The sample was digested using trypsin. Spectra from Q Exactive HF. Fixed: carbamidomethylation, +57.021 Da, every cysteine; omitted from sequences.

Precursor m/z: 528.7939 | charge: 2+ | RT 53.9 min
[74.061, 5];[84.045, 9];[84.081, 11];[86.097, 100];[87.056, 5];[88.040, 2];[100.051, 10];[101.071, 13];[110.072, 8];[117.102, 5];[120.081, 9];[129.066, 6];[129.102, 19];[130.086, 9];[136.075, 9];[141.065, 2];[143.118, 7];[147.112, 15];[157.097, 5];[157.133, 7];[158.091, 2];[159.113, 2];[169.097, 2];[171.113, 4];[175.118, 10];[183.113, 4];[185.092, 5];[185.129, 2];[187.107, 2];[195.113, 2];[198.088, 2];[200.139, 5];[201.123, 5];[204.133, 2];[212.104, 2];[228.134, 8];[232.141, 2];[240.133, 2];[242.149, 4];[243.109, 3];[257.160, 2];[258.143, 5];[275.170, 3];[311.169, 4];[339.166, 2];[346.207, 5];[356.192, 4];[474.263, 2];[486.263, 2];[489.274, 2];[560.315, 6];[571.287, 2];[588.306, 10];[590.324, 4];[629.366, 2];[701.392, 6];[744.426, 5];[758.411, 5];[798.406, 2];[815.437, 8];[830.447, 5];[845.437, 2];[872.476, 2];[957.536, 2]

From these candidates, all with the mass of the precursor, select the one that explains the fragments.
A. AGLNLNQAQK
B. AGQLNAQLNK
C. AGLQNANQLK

A

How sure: 99%
Interpreted peaks: {"84.05": "Q-NH3 immonium", "84.08": "K-NH3 immonium", "86.10": "L/I immonium", "87.06": "N immonium", "101.07": "a2", "129.07": "b2", "129.10": "y1-H2O", "130.09": "y1-NH3", "143.12": "internal GL-CO", "147.11": "y1", "171.11": "internal GL", "200.14": "internal LN-CO", "228.13": "internal LN", "242.15": "b3", "243.11": "internal NQ", "257.16": "y2-H2O", "258.14": "y2-NH3", "275.17": "y2", "339.17": "b4-NH3", "346.21": "y3", "356.19": "b4", "474.26": "y4", "571.29": "y5-NH3", "588.31": "y5", "701.39": "y6", "798.41": "y7-NH3", "815.44": "y7"}